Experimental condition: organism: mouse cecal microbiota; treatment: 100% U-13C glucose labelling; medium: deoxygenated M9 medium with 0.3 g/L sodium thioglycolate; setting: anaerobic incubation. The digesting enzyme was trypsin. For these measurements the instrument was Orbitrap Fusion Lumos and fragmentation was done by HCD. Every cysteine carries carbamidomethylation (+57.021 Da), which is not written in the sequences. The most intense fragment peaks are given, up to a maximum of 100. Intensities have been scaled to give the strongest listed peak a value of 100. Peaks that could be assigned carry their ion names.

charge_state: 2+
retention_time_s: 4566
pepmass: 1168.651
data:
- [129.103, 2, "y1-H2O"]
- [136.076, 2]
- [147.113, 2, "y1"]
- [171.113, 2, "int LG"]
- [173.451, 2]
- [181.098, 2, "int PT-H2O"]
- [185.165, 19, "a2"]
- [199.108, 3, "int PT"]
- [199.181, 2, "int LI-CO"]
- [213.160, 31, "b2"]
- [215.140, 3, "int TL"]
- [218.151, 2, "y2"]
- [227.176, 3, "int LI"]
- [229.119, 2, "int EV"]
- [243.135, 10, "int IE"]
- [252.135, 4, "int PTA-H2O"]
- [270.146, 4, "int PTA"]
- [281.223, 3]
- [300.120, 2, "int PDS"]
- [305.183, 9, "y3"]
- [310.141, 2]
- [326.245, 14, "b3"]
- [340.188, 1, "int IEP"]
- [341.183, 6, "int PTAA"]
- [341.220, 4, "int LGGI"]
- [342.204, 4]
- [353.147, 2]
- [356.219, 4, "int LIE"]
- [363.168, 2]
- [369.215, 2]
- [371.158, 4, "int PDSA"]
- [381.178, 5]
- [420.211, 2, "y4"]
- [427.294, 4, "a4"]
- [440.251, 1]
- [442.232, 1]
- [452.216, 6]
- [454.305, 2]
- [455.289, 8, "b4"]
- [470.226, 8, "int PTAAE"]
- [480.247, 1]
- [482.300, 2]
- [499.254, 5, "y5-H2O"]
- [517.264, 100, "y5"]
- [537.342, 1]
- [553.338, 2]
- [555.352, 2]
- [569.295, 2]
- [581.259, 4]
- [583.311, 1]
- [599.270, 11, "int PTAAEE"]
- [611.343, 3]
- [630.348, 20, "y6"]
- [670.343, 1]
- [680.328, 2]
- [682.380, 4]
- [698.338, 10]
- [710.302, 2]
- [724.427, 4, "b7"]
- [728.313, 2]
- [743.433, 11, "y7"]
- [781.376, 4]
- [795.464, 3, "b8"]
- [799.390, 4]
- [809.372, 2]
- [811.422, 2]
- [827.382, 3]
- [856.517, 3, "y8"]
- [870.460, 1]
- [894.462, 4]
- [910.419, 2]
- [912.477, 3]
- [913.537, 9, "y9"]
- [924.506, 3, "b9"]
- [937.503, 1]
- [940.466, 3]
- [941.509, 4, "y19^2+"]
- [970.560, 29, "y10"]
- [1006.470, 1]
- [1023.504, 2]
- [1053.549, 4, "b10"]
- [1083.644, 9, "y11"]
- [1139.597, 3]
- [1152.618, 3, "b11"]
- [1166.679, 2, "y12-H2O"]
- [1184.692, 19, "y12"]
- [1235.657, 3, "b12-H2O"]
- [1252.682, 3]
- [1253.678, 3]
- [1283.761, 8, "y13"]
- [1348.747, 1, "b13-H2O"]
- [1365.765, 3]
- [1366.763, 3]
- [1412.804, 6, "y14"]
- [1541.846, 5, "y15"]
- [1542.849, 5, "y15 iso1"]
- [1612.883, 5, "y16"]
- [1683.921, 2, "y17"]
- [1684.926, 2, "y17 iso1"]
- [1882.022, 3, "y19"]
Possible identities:
1) VLIEPTAAEEVTLGGIIIPDSAK (99%)
Modifications: none; Formula: C105H178N24O35; Calculated mass: 2335.2886 Da; Share of listed intensity explained: 78%; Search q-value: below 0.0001; Observed mass: 2335.287 Da; Stretches of unproven order: V1-L2, P5-T6